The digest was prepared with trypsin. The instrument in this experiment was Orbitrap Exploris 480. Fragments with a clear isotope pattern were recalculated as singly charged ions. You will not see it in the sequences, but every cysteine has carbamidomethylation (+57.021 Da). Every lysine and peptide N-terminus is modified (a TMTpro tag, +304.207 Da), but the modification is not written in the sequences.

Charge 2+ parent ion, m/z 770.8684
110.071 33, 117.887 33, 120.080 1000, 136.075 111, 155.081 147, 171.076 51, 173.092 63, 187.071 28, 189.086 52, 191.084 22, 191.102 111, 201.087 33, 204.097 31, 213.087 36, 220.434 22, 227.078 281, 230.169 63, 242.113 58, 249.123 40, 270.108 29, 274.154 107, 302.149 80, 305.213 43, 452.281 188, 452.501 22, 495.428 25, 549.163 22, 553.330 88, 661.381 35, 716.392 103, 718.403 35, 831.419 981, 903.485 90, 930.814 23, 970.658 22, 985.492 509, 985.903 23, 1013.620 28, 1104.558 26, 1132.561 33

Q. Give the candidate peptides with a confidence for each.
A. FTYDPGFMSTA (almost certain)

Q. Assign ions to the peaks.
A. {"120.08": "imm F", "136.08": "imm Y", "155.08": "int PG", "171.08": "int ST-H2O", "173.09": "y2-H2O", "189.09": "int ST", "191.10": "y2", "213.09": "int DP", "270.11": "int DPG", "302.15": "int PGF", "305.21": "intact tag", "452.28": "b1", "553.33": "b2", "716.39": "b3", "831.42": "b4", "985.49": "b6", "1132.56": "b7"}

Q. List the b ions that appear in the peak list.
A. b1, b2, b3, b4, b6 and b7.